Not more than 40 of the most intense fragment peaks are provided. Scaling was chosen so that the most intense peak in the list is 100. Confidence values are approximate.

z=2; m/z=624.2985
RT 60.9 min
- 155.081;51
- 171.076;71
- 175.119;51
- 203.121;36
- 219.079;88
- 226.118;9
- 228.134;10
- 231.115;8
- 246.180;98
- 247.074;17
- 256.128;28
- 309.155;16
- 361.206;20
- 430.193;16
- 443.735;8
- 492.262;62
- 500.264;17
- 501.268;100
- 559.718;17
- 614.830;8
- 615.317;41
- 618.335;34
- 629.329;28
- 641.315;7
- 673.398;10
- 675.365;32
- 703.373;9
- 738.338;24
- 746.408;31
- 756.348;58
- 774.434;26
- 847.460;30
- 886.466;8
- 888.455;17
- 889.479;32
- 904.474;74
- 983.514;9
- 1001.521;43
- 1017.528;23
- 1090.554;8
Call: DMPGTASNIDVK - 0.99
Molecular formula: C51H86N14O20S | Calculated mass: 1246.5864 Da | Error: -3.1 ppm | Intensity explained: 57% | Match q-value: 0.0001 | From protein: Cobaltochelatase subunit CobT (SPO2855, Q5LPJ3) | Neutral mass: 1246.582 Da
Matched peaks: 246.180 is y2, 361.206 is y3, 675.365 is y6, 746.408 is y7, 847.460 is y8, 904.474 is y9, 1001.521 is y10, 501.268 is y10(2+), 247.074 is b2, 886.466 is y9-H2O, 443.735 is y9-H2O(2+), 983.514 is y10-H2O, 492.262 is y10-H2O(2+), 219.079 is a2, 155.081 is internal PG, 228.134 is internal NI, 256.128 is internal PGT, 430.193 is internal SNID

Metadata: Species in the dataset: Alteromonas macleodii and Ruegeria pomeroyi DSS-3. Recorded for this sample: strain: DSS-3; material: cells; medium: acetate. Protease used: trypsin. Instrument: Orbitrap Fusion.